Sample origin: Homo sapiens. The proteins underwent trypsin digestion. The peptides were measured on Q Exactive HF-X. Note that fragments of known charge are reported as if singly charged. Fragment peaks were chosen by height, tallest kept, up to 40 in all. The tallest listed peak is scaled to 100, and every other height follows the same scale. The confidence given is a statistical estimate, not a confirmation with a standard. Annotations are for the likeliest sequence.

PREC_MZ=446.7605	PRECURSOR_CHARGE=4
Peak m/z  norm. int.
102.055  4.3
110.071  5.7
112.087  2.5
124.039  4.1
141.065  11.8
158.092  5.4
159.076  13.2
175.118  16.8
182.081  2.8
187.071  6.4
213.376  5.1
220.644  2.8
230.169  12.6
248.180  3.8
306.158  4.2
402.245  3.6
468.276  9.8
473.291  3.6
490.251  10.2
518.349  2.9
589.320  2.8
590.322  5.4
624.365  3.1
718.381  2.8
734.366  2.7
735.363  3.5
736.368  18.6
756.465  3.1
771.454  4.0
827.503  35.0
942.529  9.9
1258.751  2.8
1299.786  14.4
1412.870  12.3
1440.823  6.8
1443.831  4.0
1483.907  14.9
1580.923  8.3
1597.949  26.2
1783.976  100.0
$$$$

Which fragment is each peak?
{"175.118": "y1 +R", "756.465": "y4 +HSK(tmt)", "827.503": "y5 +A", "942.529": "y6 +D", "1299.786": "y7 +K(tmt)", "1412.870": "y8 +L", "1483.907": "y9 +A", "1597.949": "y10 +N", "187.071": "b2 +GE", "158.092": "y1-NH3", "1580.923": "y10-NH3", "159.076": "a2", "473.291": "int(K(tmt)D)", "102.055": "immonium E", "110.071": "immonium H", "112.087": "immonium R-NH3", "230.169": "tag ion"}

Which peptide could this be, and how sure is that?
GENALK(tmt)DAHSK(tmt)R (secure)

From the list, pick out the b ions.
b2.